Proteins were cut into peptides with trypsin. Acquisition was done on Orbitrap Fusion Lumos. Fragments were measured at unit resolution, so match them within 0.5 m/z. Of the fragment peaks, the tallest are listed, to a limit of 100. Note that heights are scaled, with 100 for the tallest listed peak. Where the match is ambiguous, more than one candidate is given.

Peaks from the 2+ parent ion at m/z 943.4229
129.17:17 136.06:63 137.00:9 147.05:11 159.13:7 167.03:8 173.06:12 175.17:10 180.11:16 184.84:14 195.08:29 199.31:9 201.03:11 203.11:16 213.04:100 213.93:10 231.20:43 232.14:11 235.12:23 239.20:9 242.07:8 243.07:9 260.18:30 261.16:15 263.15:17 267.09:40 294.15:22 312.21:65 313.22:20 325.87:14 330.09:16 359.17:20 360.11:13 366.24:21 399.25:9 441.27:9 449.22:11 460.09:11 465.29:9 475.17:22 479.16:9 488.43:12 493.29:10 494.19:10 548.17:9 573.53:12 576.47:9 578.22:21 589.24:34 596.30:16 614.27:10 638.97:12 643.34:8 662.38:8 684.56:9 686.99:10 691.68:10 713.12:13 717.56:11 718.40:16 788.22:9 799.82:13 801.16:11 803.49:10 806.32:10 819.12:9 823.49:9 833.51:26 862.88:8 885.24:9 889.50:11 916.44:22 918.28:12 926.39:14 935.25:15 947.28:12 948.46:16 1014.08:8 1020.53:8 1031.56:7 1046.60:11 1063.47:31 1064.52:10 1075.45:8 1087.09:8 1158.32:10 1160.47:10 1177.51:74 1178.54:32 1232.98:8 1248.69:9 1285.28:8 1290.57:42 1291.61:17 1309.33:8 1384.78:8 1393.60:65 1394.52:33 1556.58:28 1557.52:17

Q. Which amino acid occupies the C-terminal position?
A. Residue: lysine (K).

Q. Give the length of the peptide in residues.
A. It has 16 residues.

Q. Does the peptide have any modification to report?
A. The answer is no.

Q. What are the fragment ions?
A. 147.05: y1 +K, 260.18: y2 +L, 359.17: y3 +V, 488.43: y4 +E, 718.40: y6 +ET, 833.51: y7 +D, 948.46: y8 +D, 1063.47: y9 +D, 1177.51: y10 +N, 1290.57: y11 +L, 1393.60: y12 +C, 1556.58: y13 +Y, 231.20: b2 +ET, 330.09: b3 +V, 493.29: b4 +Y, 596.30: b5 +C, 823.49: b7 +LN, 129.17: y1-H2O, 242.07: y2-H2O, 243.07: y2-NH3, 1160.47: y10-NH3, 213.04: b2-H2O, 312.21: b3-H2O, 475.17: b4-H2O, 578.22: b5-H2O, 806.32: b7-NH3, 203.11: a2, 465.29: a4, 589.24: y5 or y10^2, 136.06: imm. Y, 1064.52: y9 M+1, 1178.54: y10 M+1, 1291.61: y11 M+1, 1394.52: y12 M+1, 1557.52: y13 M+1

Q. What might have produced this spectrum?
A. ETVYCLNDDDETEVLK, 99%